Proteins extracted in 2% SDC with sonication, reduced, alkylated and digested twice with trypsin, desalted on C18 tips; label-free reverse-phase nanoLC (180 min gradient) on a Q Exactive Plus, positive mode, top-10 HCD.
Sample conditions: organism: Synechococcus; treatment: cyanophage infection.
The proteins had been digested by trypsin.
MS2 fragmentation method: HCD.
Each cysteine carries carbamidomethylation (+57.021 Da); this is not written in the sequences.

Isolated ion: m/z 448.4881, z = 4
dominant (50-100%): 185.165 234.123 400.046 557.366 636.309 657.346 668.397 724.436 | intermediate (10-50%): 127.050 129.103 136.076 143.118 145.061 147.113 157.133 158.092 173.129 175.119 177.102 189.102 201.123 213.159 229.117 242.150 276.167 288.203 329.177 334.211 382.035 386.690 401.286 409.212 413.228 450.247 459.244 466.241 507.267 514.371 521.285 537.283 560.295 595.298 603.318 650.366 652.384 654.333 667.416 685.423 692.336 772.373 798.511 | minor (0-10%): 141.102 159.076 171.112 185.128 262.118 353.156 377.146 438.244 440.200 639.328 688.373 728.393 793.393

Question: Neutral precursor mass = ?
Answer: With 1.00728 as the proton mass, (m/z − 1.00728) × 4 = 1789.923 Da.

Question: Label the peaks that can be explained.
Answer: y1-NH3+ 158.092, a2+ 173.129, y1+ 175.119, b4-H2O++ 189.102, b2+ 201.123, GAI internal 242.150, y5++ 329.177, SGHA internal 353.156, y6++ 386.690, a5+ 438.244, y3+ 459.244, b5+ 466.241, y4+ 560.295, b7+ 650.366, y5+ 657.346, y6+ 772.373

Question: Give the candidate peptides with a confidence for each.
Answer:
1. LSGHAIAQGAIDPTFHR (prob. 99%)

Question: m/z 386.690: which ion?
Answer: Ion: y6++. m/z: 386.690. Corresponds to the last 6 residues (DPTFHR), charge 2+.

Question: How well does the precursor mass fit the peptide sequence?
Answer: The calculated m/z comes out at 448.4879, for an error of +0.5 ppm.